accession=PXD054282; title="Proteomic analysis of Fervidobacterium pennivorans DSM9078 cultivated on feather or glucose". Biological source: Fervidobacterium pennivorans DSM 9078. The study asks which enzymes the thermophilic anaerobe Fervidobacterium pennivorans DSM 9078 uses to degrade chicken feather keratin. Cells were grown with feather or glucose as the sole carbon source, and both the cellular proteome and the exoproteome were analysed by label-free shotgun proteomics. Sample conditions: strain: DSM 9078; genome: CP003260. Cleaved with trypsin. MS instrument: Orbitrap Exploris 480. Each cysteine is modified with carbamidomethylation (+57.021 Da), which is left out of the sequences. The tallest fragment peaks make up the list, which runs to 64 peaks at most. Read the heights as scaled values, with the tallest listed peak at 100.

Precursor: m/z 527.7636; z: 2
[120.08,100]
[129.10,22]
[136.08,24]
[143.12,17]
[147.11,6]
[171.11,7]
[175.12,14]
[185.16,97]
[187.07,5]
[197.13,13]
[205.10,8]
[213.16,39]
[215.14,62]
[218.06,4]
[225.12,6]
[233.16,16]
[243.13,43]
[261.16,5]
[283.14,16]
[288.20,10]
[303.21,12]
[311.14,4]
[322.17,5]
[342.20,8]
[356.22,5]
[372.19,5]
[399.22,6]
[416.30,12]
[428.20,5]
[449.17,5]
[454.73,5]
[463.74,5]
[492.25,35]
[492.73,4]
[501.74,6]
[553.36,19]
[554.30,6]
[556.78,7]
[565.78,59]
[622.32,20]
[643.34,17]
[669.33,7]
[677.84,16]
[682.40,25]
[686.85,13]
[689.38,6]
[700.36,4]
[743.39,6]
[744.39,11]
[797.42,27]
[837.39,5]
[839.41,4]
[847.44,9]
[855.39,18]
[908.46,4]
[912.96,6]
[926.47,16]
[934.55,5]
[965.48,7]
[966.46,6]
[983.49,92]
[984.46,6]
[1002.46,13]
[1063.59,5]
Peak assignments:
- imm F, 120.08
- imm Y, 136.08
- y5, 643.34
- a2, 283.14
- y1, 175.12
- y6, 744.39
- y2, 288.20
- y5 2+, 322.17
- b2, 311.14
Best hit: FYTPEELR
ID confidence: 35%